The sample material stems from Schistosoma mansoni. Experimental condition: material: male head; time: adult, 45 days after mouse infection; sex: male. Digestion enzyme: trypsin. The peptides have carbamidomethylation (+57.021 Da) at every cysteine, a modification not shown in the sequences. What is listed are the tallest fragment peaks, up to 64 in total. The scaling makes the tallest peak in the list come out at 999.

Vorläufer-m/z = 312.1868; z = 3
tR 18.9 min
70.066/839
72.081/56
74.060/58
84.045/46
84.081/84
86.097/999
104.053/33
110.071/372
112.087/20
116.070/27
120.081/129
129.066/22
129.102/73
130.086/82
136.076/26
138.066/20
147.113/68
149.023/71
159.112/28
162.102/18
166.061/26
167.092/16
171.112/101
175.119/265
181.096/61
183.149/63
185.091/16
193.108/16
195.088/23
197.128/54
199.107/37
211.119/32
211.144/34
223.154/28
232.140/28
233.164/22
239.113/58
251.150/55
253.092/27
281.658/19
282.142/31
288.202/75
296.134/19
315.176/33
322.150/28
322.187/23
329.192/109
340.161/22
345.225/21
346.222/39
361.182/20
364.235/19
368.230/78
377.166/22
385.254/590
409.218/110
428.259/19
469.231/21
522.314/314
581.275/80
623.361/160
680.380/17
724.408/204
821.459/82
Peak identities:
- 175.12: y1
- 288.20: y2
- 385.25: y3
- 522.31: y4
- 623.36: y5
- 724.41: y6
- 821.46: y7
- 211.14: b2
- 368.23: y3-NH3
- 315.18: b6-H2O++
- 183.15: a2
- 171.11: internal PT-CO
- 181.10: internal PT-H2O
- 199.11: internal PT
- 211.12: internal TH-CO
- 239.11: internal TH
- 322.15: internal TTH-H2O
- 340.16: internal TTH
- 70.07: P immonium
- 74.06: T immonium
- 86.10: L/I immonium
- 110.07: H immonium
- 112.09: R-NH3 immonium
Proposed peptide: LPTTHPIR
Estimated confidence: 0.99
Alternative assignments: -
Mods: none
Molecular formula: C42H71N13O11
Precursor error: -1.1 ppm
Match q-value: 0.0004
Stretches of unproven order: none